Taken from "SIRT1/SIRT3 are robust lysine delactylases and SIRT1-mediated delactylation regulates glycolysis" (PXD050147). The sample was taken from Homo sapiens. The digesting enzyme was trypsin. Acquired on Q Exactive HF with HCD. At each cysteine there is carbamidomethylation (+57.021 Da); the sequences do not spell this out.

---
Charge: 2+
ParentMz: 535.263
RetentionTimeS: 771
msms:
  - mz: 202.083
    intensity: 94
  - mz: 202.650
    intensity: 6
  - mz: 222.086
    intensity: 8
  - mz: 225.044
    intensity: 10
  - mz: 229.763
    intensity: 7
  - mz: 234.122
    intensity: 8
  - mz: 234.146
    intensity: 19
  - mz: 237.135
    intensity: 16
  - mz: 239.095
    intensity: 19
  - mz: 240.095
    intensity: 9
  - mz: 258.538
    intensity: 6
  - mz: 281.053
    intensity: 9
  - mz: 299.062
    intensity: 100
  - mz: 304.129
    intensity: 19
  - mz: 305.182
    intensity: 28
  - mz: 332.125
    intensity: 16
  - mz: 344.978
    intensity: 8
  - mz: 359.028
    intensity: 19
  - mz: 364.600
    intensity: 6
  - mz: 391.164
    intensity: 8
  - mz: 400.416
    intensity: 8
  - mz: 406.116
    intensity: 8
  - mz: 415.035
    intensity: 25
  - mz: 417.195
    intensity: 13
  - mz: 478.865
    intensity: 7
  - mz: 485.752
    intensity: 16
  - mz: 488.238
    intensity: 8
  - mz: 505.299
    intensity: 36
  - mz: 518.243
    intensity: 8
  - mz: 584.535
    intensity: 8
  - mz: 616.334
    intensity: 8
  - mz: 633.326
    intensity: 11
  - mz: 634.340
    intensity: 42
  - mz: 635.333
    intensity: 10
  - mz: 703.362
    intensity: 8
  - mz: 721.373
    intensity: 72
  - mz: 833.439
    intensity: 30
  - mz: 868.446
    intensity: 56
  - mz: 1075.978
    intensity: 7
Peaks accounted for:
- y2, 234.146
- y3, 305.182
- y4, 505.299
- y5, 634.340
- y6, 721.373
- y7, 868.446
- b2, 202.083
- y5-18, 616.334
- y6-18, 703.362
- b3-17, 332.125
- SEK[Lactyl]A internal, 488.238
Interpretation: SNFSEK[Lactyl]ASK (75%)
Observed mass: 1068.511 Da